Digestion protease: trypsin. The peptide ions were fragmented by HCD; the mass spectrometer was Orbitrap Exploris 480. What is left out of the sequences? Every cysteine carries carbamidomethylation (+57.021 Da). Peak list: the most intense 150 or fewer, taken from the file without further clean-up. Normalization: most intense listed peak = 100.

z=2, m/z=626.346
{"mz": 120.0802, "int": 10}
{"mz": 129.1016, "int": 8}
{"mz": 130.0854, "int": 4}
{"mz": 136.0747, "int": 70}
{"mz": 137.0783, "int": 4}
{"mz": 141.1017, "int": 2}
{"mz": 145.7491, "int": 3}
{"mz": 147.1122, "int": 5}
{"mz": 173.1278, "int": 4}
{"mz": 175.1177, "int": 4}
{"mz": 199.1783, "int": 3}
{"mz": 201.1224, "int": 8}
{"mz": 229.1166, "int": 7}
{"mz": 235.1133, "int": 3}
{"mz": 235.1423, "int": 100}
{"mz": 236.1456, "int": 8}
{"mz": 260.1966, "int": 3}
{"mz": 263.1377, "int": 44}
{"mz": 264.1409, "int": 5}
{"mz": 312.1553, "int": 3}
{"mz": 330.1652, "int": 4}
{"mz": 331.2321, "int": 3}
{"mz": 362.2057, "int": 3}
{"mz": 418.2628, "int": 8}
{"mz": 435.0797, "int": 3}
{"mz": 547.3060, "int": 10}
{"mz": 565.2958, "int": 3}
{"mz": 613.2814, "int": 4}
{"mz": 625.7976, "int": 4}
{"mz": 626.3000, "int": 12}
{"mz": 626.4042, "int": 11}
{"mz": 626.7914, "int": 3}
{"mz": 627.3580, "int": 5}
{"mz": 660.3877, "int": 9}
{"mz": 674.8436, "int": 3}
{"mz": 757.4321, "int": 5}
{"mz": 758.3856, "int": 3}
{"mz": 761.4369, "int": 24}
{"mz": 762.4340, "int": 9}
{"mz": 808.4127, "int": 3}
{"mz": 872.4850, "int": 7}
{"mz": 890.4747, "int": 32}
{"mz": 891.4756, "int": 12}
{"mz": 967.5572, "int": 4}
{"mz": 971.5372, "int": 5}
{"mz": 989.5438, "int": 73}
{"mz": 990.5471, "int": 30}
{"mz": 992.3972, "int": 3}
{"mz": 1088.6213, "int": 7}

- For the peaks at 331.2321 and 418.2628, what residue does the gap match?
  The gap comes to 87.0307. The residue that fits is serine (S), residue mass 87.0320.

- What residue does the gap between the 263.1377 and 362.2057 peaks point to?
  The gap comes to 99.0680. The residue that fits is valine (V), residue mass 99.0684.

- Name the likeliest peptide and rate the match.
  YVVETIESALK
Confidence in the match: confident, 99%

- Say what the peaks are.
  147.1122 = y1; 260.1966 = y2; 331.2321 = y3; 418.2628 = y4; 547.3060 = y5; 660.3877 = y6; 761.4369 = y7; 890.4747 = y8; 989.5438 = y9; 1088.6213 = y10; 263.1377 = b2; 362.2057 = b3; 129.1016 = y1-18; 130.0854 = y1-17; 971.5372 = y9-18; 235.1423 = a2; 201.1224 = internal VE-28; 229.1166 = internal VE; 312.1553 = internal VET-18; 330.1652 = internal VET; 136.0747 = Y immonium; 137.0783 = Y immonium M+1; 236.1456 = a2 M+1; 264.1409 = b2 M+1; 762.4340 = y7 M+1; 891.4756 = y8 M+1; 990.5471 = y9 M+1